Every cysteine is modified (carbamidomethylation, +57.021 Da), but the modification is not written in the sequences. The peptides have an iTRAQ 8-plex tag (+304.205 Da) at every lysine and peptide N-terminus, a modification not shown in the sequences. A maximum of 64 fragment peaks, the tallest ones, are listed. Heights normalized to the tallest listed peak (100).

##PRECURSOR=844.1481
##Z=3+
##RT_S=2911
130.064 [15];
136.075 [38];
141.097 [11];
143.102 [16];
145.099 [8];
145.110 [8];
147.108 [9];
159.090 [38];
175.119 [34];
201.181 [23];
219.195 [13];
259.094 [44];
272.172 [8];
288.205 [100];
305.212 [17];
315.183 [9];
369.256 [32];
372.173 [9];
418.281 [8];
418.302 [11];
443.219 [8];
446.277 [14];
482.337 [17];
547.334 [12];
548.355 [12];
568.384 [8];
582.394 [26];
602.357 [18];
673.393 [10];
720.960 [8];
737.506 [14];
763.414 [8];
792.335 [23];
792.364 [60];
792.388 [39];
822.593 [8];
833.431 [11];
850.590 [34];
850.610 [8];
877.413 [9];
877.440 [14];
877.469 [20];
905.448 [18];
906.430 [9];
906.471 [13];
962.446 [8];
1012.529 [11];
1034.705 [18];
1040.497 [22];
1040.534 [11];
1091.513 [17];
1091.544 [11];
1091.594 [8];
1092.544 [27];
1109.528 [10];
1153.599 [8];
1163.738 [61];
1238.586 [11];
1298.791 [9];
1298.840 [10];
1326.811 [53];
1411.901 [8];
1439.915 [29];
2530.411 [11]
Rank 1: KIIAEYIWIGGSGMDIR, 0.99
Modified residues: only the fixed ones
Chemical formula: C102[13C]14H188N28[15N]2O30S
Monoisotopic mass: 2529.4239 Da
Backbone bonds with an ion: 11 of 16
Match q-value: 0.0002
Neutral mass: 2529.422 Da
Residues the ladder does not order: G10-D15
Matched peaks:
* 288.21 = y2
* 1163.74 = b5
* 792.36 = y8
* 1326.81 = b6
* 159.09 = imm(W)
* 136.08 = imm(Y)
* 850.59 = b2
* 175.12 = y1
* 369.26 = b1++
* 1439.92 = b7
* 582.39 = b5++
* 1034.71 = b4
* 905.45 = y9
* 482.34 = b3++
* 305.21 = tag ion
* 737.51 = b1
* 2530.41 = precursor
* 1091.54 = y10
* 822.59 = a2
* 1411.90 = a7
Probably mixed in: IESEGGYIETWNPNNQEFECAGVALSR, 4+, precursor 844.40. Ions: b2 547.33, y6 602.36, y7 673.39, b4 763.41, y8 833.43, y10 1109.53, b8 1153.60

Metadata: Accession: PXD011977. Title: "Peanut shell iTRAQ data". The analysed material came from Arachis hypogaea. Sample conditions: run type: fraction series; material: shell; extract: high-pH reversed-phase peptide fraction; itraq channels: mixed treatment conditions. Digestion of the proteins employed trypsin. Mass spectrometer: TripleTOF 5600.